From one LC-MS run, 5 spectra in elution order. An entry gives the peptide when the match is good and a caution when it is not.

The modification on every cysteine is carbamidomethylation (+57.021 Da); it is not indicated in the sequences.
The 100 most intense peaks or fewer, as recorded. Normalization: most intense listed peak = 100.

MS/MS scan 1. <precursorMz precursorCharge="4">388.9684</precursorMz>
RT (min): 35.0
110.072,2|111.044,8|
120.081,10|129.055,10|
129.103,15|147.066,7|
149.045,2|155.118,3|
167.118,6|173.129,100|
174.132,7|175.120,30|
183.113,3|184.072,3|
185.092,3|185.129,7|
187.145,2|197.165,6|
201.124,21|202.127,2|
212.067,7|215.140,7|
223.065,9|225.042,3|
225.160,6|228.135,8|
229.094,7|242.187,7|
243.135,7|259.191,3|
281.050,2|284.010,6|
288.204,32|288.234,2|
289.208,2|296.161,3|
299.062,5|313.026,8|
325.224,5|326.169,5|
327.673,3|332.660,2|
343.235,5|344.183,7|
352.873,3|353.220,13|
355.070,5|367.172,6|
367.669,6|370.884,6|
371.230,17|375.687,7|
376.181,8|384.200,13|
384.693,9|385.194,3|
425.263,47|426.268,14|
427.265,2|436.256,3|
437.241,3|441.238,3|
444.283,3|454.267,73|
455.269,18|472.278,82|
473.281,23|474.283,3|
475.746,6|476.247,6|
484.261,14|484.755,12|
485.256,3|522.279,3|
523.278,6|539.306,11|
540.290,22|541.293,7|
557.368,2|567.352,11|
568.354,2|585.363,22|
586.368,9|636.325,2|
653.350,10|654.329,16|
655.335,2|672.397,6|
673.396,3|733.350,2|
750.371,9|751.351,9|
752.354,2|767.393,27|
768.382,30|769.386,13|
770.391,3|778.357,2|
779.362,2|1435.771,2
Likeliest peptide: KLETLSLNNN[+0.9840]HLR
Posterior probability: 40%
Could also be: KLETLSLNN[+0.9840]NHLR (35%); KLETLSLN[+0.9840]NNHLR (20%)
Positional isomers that this scan does not fully resolve.
Peak identities (best match):
110.072,H immonium
173.129,LS-CO internal
174.132,LS-CO internal isotope
175.120,y1
183.113,LS-H2O internal
187.145,TL-CO internal
201.124,LS internal
202.127,LS internal isotope
215.140,TL internal
225.160,b2-NH3
228.135,LN internal
229.094,NN internal
242.187,b2
243.135,LE internal
288.204,y2
289.208,y2 isotope
327.673,y5++
343.235,a3
344.183,LET internal
353.220,b3-H2O
371.230,b3
376.181,y6-NH3++
384.693,y6++
385.194,y6++ isotope
425.263,y3
426.268,y3 isotope
441.238,y7++
444.283,a4
454.267,b4-H2O
455.269,b4-H2O isotope
472.278,b4
473.281,b4 isotope
474.283,b4 2nd isotope
475.746,y8-H2O++
476.247,y8-H2O++ isotope
484.755,y8++
485.256,y8++ isotope
522.279,y4-H2O
540.290,y4
541.293,y4 isotope
557.368,a5
567.352,b5-H2O
568.354,b5-H2O isotope
585.363,b5
586.368,b5 isotope
654.329,y5
655.335,y5 isotope
672.397,b6
673.396,b6 isotope
751.351,y6-NH3
752.354,y6-NH3 isotope
768.382,y6
769.386,y6 isotope
770.391,y6 2nd isotope

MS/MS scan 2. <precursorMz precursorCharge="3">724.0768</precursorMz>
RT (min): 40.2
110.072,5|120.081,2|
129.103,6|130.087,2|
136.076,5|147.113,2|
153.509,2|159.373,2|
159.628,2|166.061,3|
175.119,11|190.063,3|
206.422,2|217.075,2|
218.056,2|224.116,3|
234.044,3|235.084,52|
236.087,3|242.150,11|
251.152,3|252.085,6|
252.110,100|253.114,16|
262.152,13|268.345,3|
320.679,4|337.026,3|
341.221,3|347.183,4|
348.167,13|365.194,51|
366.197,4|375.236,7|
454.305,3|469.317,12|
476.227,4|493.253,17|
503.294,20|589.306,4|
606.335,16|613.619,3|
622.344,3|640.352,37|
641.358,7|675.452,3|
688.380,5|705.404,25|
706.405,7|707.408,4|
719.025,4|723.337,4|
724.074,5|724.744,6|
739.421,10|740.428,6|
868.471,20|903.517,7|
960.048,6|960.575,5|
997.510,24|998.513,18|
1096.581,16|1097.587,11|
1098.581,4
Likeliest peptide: NHIQLVKLQVEEVHQLSR
Posterior probability: 99%
Could also be: -
Modifications: none
Bond coverage: 14 of 17
Peak identities:
110.072,H immonium
175.119,y1
224.116,a2
235.084,b2-NH3
236.087,b2-NH3 isotope
242.150,IQ internal
251.152,HI internal
252.110,b2
253.114,b2 isotope
262.152,y2
320.679,y5++
341.221,QLV internal
347.183,b3-H2O
348.167,b3-NH3
365.194,b3
366.197,b3 isotope
375.236,y3
454.305,IQLV internal
469.317,QLVK internal
476.227,b4-NH3
493.253,b4
503.294,y4
589.306,b5-NH3
606.335,b5
622.344,y5-H2O
640.352,y5
641.358,y5 isotope
688.380,b6-NH3
705.404,b6
706.405,b6 isotope
707.408,b6 2nd isotope
724.074,precursor+++
739.421,y6
740.428,y6 isotope
868.471,y7
903.517,y15++
997.510,y8
998.513,y8 isotope
1096.581,y9
1097.587,y9 isotope
1098.581,y9 2nd isotope

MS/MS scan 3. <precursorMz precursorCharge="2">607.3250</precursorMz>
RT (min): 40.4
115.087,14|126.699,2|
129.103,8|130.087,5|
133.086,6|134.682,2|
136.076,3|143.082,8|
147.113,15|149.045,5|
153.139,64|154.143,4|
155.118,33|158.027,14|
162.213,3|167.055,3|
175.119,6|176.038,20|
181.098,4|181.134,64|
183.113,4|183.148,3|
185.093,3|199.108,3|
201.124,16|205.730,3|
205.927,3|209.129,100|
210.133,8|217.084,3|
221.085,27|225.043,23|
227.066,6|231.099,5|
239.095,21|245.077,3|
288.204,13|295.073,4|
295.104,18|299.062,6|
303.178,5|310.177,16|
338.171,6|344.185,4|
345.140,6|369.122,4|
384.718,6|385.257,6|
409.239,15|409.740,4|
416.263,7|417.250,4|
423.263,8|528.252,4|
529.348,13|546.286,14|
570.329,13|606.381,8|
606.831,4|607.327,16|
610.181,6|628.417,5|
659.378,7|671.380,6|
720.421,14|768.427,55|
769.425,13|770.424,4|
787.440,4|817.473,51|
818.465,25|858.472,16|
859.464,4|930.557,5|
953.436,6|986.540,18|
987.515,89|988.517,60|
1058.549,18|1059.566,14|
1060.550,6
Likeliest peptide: [+42.0106]-LAEAQIEELR
Posterior probability: 99%
Could also be: -
Modifications: acetylation on the N-terminus
Bond coverage: 9 of 9
Peak identities:
175.119,y1
209.129,b2-H2O
210.133,b2-H2O isotope
288.204,y2
338.171,b3-H2O
417.250,y3
546.286,y4
607.327,precursor++
659.378,y5
787.440,y6
858.472,y7
987.515,y8
988.517,y8 isotope
1058.549,y9

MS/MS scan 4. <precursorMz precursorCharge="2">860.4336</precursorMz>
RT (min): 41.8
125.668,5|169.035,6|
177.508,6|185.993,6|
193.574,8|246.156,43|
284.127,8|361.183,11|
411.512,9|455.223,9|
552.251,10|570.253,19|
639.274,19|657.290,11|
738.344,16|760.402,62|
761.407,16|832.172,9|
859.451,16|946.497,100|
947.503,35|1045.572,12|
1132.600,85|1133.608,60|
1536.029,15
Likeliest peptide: N[+0.9840]GSQTVSVSVSQALDAR
Posterior probability: 85%
Could also be: NGSQ[+0.9840]TVSVSVSQALDAR (5%)
Positional isomers that this scan does not fully resolve.
Modifications: deamidation on N1
Bond coverage: 6 of 16
Peak identities (best match):
246.156,y2
361.183,y3
570.253,b6-H2O
657.290,b7-H2O
760.402,y7
761.407,y7 isotope
946.497,y9
947.503,y9 isotope
1045.572,y10
1132.600,y11
1133.608,y11 isotope

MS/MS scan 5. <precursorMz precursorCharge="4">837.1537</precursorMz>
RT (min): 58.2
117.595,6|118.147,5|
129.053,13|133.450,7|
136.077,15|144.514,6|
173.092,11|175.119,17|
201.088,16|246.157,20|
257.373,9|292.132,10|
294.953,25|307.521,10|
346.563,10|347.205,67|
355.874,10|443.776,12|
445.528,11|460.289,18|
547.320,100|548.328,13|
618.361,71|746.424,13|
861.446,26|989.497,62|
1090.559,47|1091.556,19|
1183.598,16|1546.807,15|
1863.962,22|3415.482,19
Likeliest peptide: LETTWMTAVGLSEMAAEAAYQTGADQASITAR picked at isotope +1
Posterior probability: 90%
Could also be: -
Modifications: none
Bond coverage: 10 of 31
Peak identities:
136.077,Y immonium
173.092,TA internal
175.119,y1
201.088,AE internal
246.157,y2
292.132,YQ internal
347.205,y3
460.289,y4
547.320,y5
548.328,y5 isotope
618.361,y6
746.424,y7
861.446,y8
989.497,y10
1090.559,y11
1091.556,y11 isotope

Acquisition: The sample analysed here came from Homo sapiens. The protease used was trypsin. Fragmentation was done with HCD.